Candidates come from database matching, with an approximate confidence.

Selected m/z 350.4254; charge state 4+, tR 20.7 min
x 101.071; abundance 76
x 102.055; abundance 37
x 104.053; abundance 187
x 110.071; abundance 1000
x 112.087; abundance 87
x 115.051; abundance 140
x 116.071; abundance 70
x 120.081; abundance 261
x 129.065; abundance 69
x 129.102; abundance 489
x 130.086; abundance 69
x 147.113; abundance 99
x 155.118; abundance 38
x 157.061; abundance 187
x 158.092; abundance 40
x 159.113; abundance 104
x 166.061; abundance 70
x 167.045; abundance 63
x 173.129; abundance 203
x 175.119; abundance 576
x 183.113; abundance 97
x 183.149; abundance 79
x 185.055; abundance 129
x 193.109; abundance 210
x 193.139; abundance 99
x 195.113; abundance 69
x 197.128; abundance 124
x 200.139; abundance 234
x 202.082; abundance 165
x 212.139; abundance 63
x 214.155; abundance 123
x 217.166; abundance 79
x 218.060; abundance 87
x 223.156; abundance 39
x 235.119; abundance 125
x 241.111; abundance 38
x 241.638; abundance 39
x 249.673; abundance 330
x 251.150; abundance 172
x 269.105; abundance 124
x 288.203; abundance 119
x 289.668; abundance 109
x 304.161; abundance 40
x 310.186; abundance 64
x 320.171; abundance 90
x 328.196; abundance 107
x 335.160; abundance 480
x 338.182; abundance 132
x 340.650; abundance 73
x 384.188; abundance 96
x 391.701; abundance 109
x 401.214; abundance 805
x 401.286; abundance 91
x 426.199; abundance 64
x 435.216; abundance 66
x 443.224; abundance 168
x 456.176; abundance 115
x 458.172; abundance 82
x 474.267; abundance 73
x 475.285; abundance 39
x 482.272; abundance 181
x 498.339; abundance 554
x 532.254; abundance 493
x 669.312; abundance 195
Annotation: imm Q (101.07) | imm E (102.06) | imm M (104.05) | imm H (110.07) | imm R-NH3 (112.09) | y1-NH3 (158.09) | y1 (175.12) | b2-NH3 (183.11) | b2 (200.14) | int LH-CO (223.16) | int HM-CO (241.11) | int LH (251.15) | int HM (269.11) | y2 (304.16) | b3-H2O (310.19) | int SLH-H2O (320.17) | b3 (328.20) | y5²⁺ (335.16) | int SLH (338.18) | y3-NH3 (384.19) | y6²⁺ (391.70) | y3 (401.21) | b4-NH3 (426.20) | y7²⁺ (435.22) | b4 (443.22) | y4 (532.25) | y5 (669.31)
Leading candidate: KAQDSSLHMPER
How sure: confident
Mods: none
Formula: C57H95N19O20S
Bonds covered: 10 of 11
Protein match: Myb-binding protein 1A (MYBBP1A, Q9BQG0)
Residues: 432-443
Organism: Homo sapiens
Measured neutral mass: 1397.672 Da
Residues whose order the peaks leave open: K1-A2

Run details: This sample is of Homo sapiens origin. The digestion used trypsin. Frag. method: HCD.